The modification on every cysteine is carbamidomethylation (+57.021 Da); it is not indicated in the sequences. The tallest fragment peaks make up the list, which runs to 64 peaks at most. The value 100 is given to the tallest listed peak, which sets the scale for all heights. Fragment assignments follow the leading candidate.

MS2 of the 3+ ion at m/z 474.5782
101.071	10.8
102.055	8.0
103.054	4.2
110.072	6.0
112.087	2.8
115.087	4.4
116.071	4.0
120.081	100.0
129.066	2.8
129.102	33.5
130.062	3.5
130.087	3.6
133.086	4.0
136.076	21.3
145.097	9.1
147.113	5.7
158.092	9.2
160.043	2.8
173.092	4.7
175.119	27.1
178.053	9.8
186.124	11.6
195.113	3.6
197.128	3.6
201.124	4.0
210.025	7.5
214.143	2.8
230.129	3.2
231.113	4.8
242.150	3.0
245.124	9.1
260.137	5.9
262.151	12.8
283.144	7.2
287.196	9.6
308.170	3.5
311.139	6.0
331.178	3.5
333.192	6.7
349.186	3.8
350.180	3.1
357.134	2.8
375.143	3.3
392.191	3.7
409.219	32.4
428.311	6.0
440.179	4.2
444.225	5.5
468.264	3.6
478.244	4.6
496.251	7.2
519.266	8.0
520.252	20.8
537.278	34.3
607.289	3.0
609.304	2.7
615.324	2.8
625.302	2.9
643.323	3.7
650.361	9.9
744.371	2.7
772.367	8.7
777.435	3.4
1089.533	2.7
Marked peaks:
immonium Q	101.071
immonium E	102.055
immonium R-NH3	112.087
immonium F	120.081
immonium Y	136.076
y1-NH3	158.092
y1	175.119
GK internal	186.124
IQ internal	242.150
y2-NH3	245.124
y4-H2O^2	260.137
y2	262.151
YF-CO internal	283.144
YF internal	311.139
b3	333.192
GKY internal	349.186
y3-NH3	392.191
y3	409.219
YFE internal	440.179
a4	468.264
b4-H2O	478.244
b4	496.251
y4-H2O	519.266
y4-NH3	520.252
y4	537.278
a5	615.324
b5	643.323
y5	650.361
a6	744.371
b6	772.367
y8	1089.533
Candidate: FGKYFEIQFSR
Match confidence: 99%
Modified residues: none | Elemental formula: C69H96N16O17 | Theoretical neutral mass: 1420.7139 Da | Mass error: -0.8 ppm | Taxon: Homo sapiens

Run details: Species: Homo sapiens. Sample details: material: peripheral blood mononuclear cells; treatment: untreated control; extract: cytoplasmic proteins; method: LC-MS/MS, Q Exactive. Proteolysis: trypsin. Fragmentation = HCD.